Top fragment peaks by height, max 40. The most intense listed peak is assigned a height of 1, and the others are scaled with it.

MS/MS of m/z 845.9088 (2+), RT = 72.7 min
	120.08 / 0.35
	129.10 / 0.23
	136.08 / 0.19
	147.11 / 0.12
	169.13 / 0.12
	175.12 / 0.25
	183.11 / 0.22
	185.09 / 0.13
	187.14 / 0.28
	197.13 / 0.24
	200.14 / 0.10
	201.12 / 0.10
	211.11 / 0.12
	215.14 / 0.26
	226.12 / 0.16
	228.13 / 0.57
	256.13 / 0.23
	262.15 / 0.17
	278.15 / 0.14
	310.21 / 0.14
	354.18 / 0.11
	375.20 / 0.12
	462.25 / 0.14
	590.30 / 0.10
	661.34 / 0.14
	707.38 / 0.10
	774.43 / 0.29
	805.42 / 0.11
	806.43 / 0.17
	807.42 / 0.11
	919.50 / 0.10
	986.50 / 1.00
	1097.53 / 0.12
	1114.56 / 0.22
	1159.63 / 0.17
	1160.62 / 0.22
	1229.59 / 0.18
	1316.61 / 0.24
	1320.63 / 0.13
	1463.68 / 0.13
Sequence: LNFSDQPDLAQWTR (prob. 0.99)
Modified residues: none; Elemental formula: C75H111N21O24; Monoisotopic mass: 1689.8111 Da; Mass error: -4.8 ppm; Matched intensity: 53%; Organism: Mus musculus
Ions assigned:
120.08,imm. F
175.12,y1+
200.14,a2+
211.11,b2-NH3+
226.12,int. QP
228.13,b2+
375.20,b3+
462.25,y3+
590.30,y4+
661.34,y5+
774.43,y6+
986.50,y8+
1097.53,y9-NH3+
1114.56,y9+
1229.59,b11+
1316.61,y11+
1463.68,y12+

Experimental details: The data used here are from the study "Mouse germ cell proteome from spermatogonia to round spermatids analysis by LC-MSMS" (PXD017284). The analysed material came from Mus musculus. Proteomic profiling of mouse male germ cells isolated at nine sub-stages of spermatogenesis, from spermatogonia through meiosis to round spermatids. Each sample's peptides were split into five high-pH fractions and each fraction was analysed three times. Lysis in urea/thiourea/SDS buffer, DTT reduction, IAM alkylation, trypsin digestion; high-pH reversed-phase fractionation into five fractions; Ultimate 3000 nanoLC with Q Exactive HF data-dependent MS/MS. Experimental condition: material: male germ cells; fraction: fraction 3. Proteins were digested with trypsin. Mass spectrometer: Q Exactive HF. Fragmentation method: HCD.